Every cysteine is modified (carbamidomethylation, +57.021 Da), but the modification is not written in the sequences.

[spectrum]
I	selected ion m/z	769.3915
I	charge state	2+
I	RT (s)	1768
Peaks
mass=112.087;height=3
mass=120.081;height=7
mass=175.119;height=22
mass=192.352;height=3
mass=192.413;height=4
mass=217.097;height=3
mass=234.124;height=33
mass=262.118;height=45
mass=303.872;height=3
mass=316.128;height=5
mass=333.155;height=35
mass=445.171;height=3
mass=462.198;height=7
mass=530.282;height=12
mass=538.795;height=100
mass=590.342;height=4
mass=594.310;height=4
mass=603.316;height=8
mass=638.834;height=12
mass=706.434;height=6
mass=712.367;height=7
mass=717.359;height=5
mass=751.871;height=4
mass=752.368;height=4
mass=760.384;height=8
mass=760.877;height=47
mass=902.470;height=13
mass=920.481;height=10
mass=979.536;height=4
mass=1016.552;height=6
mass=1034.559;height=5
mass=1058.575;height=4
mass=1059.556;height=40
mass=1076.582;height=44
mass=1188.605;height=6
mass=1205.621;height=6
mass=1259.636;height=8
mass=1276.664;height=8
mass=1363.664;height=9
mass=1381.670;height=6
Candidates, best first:
1. NFAEPGSEVYLRR (prob. 0.99)
PTMs: none | Chemical formula: C68H104N20O21 | Calculated mass: 1536.7685 Da | Mass error: -0.0 ppm | Intensity explained: 88% | From protein: Glycogen debranching enzyme (AGL, P35573) | Protein positions: 470-482 | Stretches of unproven order: G6-E8, V9-R12
Annotated peaks: 112.087 -> Imm-R-NH3 | 120.081 -> Imm-F | 175.119 -> y1 | 234.124 -> a2 | 262.118 -> b2 | 316.128 -> b3-NH3 | 333.155 -> b3 | 445.171 -> b4-NH3 | 462.198 -> b4 | 530.282 -> y9-NH3²⁺ | 538.795 -> y9²⁺ | 590.342 -> y4-NH3 | 594.310 -> y10-H2O²⁺ | 603.316 -> y10²⁺ | 638.834 -> y11²⁺ | 706.434 -> y5 | 712.367 -> y12²⁺ | 760.384 -> precursor-H2O²⁺ | 760.877 -> precursor-NH3²⁺ | 979.536 -> y8 | 1058.575 -> y9-H2O | 1059.556 -> y9-NH3 | 1076.582 -> y9 | 1188.605 -> y10-NH3 | 1205.621 -> y10 | 1259.636 -> y11-NH3 | 1276.664 -> y11 | 1363.664 -> b12

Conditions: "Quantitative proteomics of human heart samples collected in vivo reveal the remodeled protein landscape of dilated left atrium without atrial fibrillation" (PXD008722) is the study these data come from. organism=Homo sapiens. Experimental condition: material: right atrium biopsy; clinical group: mitral valve regurgitation; fraction: 9. Enzyme used for proteolysis: trypsin. Tandem mass spectra were obtained on Q Exactive by means of HCD fragmentation.